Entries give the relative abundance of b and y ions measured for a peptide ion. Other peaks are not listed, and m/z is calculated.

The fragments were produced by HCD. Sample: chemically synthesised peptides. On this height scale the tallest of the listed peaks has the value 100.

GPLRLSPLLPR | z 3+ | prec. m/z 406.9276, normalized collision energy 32
136.589  3 y2²⁺; 155.081  13 b2; 175.119  41 y1; 193.132  1 y3²⁺; 212.637  5 b4²⁺
268.166  2 b3; 269.179  2 b5²⁺; 272.172  96 y2; 298.200  31 y5²⁺; 312.695  10 b6²⁺
341.716  1 y6²⁺; 361.221  28 b7²⁺; 385.256  100 y3; 417.763  2 b8²⁺; 424.267  29 b4
476.309  12 y8²⁺; 498.340  83 y4; 532.851  78 y9²⁺; 537.351  9 b5; 581.377  8 y10²⁺
595.393  92 y5; 624.383  56 b6; 682.425  7 y6; 795.509  5 y7; 834.520  24 b8

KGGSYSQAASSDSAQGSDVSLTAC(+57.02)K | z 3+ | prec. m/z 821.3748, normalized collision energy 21
147.113  9 y1; 307.143  21 y2; 378.181  27 y3; 390.188  6 b8²⁺; 425.706  6 b9²⁺
469.222  7 b10²⁺; 479.228  43 y4; 493.241  6 b5; 570.252  17 b12²⁺; 580.273  4 b6
583.280  35 y11²⁺; 592.312  17 y5; 613.768  36 b13²⁺; 618.798  10 y12²⁺; 649.286  25 b14²⁺
662.314  6 y13²⁺; 679.344  54 y6; 708.331  13 b7; 713.316  47 b15²⁺; 719.828  2 y14²⁺
741.826  30 b16²⁺; 763.344  6 y15²⁺; 778.413  19 y7; 779.368  21 b8; 785.342  11 b17²⁺
806.860  8 y16²⁺; 842.378  4 y17²⁺; 842.856  27 b18²⁺; 850.405  33 b9; 877.897  3 y18²⁺
892.390  22 b19²⁺; 893.440  30 y8; 935.906  9 b20²⁺; 937.437  15 b10; 980.472  28 y9
992.448  4 b21²⁺; 1024.469  7 b11; 1037.493  100 y10; 1042.972  8 b22²⁺; 1078.491  3 b23²⁺
1139.496  10 b12; 1158.506  3 b24²⁺; 1165.552  33 y11; 1226.528  9 b13; 1236.589  9 y12
1297.566  22 b14; 1323.621  4 y13; 1425.624  3 b15; 1438.648  2 y14

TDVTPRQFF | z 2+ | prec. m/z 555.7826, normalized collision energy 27
166.086  100 y1; 217.082  49 b2; 313.155  9 y2; 316.150  18 b3; 347.687  5 y5²⁺
417.198  11 b4; 473.243  6 b8²⁺; 505.259  5 y8²⁺; 597.314  6 y4; 694.367  95 y5
795.415  66 y6; 798.410  8 b7; 894.483  44 y7; 945.479  23 b8; 1009.510  8 y8

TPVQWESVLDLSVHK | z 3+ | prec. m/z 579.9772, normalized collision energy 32
147.113  9 y1; 199.108  9 b2; 284.172  46 y2; 292.182  8 y5²⁺; 298.176  7 b3
349.695  8 y6²⁺; 383.240  9 y3; 406.237  20 y7²⁺; 426.235  20 b4; 455.771  2 y8²⁺
470.272  35 y4; 499.287  2 y9²⁺; 583.356  44 y5; 612.314  19 b5; 656.848  3 y11²⁺
698.383  100 y6; 720.878  2 y12²⁺; 741.357  23 b6; 770.412  2 y13²⁺; 811.467  65 y7
818.938  2 y14²⁺; 828.389  35 b7; 927.457  16 b8; 997.568  11 y9; 1040.541  1 b9
1126.610  4 y10; 1155.568  6 b10; 1312.690  4 y11

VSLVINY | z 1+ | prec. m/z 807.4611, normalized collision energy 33
182.081  3 y1; 187.108  8 b2; 296.124  26 y2; 300.192  100 b3; 399.260  61 b4
409.208  8 y3; 512.344  7 b5; 626.387  3 b6